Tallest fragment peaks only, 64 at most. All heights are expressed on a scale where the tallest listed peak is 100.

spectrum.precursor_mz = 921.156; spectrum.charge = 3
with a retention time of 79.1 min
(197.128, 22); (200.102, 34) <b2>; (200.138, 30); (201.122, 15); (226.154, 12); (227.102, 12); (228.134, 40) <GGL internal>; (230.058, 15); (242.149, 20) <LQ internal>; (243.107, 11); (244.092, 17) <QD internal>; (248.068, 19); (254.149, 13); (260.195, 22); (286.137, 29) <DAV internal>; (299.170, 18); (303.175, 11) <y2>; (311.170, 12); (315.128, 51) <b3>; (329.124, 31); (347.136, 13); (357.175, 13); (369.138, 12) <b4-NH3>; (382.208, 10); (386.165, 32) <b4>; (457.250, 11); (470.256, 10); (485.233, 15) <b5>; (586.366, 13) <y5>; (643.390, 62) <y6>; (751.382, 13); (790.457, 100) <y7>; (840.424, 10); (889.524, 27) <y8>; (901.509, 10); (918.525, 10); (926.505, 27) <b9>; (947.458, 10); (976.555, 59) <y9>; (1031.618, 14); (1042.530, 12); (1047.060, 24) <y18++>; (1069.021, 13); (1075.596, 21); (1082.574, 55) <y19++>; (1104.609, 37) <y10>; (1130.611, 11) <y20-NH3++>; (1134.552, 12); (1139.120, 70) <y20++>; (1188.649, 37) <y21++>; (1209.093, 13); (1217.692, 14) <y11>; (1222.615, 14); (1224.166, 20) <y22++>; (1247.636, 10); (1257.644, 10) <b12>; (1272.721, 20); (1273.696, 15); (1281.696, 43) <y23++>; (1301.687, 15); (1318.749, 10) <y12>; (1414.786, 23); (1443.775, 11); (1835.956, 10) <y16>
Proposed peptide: AQDAVLATRPFSE(+57.02)TLQSVFGGLIQR
Conf.: fairly confident, 90%
Next best: -
PTMs: carbamidomethylation on E13 | Intensity explained: 63% | Backbone bonds with an ion: 17 of 24 | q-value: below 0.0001 | Organism: Phaeodactylum tricornutum | Neutral mass: 2760.446 Da

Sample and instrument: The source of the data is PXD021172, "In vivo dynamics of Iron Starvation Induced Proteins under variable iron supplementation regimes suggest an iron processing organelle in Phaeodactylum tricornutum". Sample from Phaeodactylum tricornutum. Recorded for this sample: material: cells. Protein cleavage by trypsin. The instrument was Q Exactive Plus.